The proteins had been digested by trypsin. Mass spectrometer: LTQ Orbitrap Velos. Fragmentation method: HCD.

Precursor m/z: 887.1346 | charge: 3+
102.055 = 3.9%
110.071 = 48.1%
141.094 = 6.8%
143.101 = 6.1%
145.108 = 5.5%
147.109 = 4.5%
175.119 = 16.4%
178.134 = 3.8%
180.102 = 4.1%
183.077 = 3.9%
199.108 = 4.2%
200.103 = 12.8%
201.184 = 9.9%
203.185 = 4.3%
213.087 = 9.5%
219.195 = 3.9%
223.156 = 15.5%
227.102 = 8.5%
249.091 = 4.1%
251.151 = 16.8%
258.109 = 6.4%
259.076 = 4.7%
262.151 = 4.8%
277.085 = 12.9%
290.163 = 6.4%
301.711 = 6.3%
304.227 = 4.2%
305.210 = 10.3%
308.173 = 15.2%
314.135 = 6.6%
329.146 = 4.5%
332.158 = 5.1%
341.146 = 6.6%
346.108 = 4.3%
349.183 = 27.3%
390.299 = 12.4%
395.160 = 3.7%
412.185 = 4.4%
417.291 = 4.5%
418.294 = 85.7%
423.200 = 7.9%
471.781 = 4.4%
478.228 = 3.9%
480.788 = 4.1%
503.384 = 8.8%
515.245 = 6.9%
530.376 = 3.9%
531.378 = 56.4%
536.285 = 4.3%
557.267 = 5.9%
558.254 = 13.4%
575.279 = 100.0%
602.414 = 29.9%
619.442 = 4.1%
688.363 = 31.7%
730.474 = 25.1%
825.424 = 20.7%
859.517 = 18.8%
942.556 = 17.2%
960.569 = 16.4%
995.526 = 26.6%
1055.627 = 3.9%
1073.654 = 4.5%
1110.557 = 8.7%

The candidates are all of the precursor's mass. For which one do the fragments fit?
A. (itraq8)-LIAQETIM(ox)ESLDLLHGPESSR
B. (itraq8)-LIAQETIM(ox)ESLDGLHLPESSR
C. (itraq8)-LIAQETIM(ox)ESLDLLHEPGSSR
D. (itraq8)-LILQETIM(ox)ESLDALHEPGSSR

Choice B, (itraq8)-LIAQETIM(ox)ESLDGLHLPESSR. b and y ions matched: 14 for A, 16 for B, 12 for C and 5 for D.

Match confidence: very high, 99%
Fragment matches: [(575.279, "y5"), (418.294, "b1"), (531.378, "b2"), (110.071, "imm H"), (688.363, "y6"), (602.414, "b3"), (349.183, "y3"), (995.526, "y9"), (730.474, "b4"), (825.424, "y7"), (859.517, "b5"), (942.556, "b6-H2O"), (251.151, "int LH"), (960.569, "b6"), (175.119, "y1"), (223.156, "int LH-CO"), (308.173, "int GLH"), (558.254, "y5-NH3"), (277.085, "int M(ox)E"), (200.103, "int AQ"), (390.299, "a1"), (305.210, "tag ion"), (503.384, "a2"), (1110.557, "y10"), (227.102, "int PE"), (423.200, "int DGLH"), (314.135, "int PES"), (258.109, "int QE"), (557.267, "y5-H2O"), (332.158, "y3-NH3"), (262.151, "y2"), (259.076, "int M(ox)E-H2O"), (1073.654, "b7"), (329.146, "int AQE"), (199.108, "int PE-CO"), (249.091, "int M(ox)E-CO"), (102.055, "imm E"), (1055.627, "b7-H2O"), (478.228, "y4")]